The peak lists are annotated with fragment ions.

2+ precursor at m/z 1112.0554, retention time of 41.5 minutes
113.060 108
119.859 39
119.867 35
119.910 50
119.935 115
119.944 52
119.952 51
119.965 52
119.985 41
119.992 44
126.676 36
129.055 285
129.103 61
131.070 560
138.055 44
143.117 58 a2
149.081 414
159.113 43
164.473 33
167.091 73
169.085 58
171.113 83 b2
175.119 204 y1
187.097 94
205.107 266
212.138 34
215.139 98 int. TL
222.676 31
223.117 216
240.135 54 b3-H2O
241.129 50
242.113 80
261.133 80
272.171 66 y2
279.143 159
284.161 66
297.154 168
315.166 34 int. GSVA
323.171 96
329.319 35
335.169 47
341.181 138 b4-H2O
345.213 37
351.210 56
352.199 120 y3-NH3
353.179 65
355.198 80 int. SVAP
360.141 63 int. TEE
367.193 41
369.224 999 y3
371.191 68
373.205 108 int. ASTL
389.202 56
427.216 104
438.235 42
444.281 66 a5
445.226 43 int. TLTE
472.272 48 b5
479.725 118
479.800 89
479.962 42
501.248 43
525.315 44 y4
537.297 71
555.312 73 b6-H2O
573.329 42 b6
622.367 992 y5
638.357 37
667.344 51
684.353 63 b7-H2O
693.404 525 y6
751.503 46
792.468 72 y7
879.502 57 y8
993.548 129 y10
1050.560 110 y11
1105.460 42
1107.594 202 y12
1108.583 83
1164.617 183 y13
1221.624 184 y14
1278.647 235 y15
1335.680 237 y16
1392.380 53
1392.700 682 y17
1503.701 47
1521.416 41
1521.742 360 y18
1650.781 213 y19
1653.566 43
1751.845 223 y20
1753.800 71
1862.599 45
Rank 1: VASTLTEEGGGGGGGGGSVAPK[Formyl]PPR
Reliability: 0.90
Calculated monoisotopic mass: 2222.0927 Da | Precursor mass error: +1.6 ppm | Share of listed intensity explained: 58% | Cleavages seen: 20 of 24 | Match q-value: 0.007 | From protein: Zinc finger protein 384 (ZNF384, Q8TF68)

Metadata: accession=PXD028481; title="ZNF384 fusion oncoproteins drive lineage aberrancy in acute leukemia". Organism(s): Homo sapiens. The sample: extract: RIME chromatin immunoprecipitation. The sample was digested using trypsin. Acquisition: HCD on Q Exactive.